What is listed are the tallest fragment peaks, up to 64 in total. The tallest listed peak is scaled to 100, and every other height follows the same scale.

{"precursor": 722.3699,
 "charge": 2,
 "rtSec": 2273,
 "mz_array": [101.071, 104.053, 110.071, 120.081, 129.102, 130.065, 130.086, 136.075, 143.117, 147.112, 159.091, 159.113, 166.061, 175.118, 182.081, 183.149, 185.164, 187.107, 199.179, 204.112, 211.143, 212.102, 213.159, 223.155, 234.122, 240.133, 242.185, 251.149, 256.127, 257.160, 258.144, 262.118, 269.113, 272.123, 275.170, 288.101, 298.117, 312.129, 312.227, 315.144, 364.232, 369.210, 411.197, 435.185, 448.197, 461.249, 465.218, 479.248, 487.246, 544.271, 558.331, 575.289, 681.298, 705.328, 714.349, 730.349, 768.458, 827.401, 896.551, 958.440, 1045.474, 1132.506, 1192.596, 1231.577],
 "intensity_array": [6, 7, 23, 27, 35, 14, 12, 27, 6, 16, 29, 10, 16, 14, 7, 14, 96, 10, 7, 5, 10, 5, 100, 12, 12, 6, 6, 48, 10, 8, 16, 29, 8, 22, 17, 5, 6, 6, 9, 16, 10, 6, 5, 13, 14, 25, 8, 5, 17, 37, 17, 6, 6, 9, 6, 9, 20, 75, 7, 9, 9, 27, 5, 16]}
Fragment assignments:
- 147.112: y1
- 487.246: y4
- 544.271: y5
- 730.349: y6
- 827.401: y7
- 958.440: y8
- 1045.474: y9
- 1132.506: y10
- 1231.577: y11
- 213.159: b2
- 312.227: b3
- 129.102: y1-18
- 130.086: y1-17
- 258.144: y2-18
- 185.164: a2
- 159.113: int(VS-28)
- 187.107: int(VS)
- 212.102: int(PN)
- 681.298: int(PWGPNE)
- 104.053: imm. M
- 159.091: imm. W
Hits:
1. VLVSSMPWGPNEK	very strong, 99%
Mods: none
Chemical formula: C65H102N16O19S
Calculated mass: 1442.7228 Da
Bonds covered: 9 of 12
Neutral mass: 1442.725 Da
Peptide ends: one end was not made by the enzyme
Stretches of unproven order: V1-L2, P10-E12

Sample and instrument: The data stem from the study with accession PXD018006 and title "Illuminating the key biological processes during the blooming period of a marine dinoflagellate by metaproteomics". Derived from Prorocentrum donghaiense. The sample: material: cells (field phytoplankton); setting: coastal sea, dinoflagellate bloom area; extract: tryptic peptides, high-pH reversed-phase fraction. Digestion of the proteins employed trypsin. Acquired on Q Exactive HF with HCD.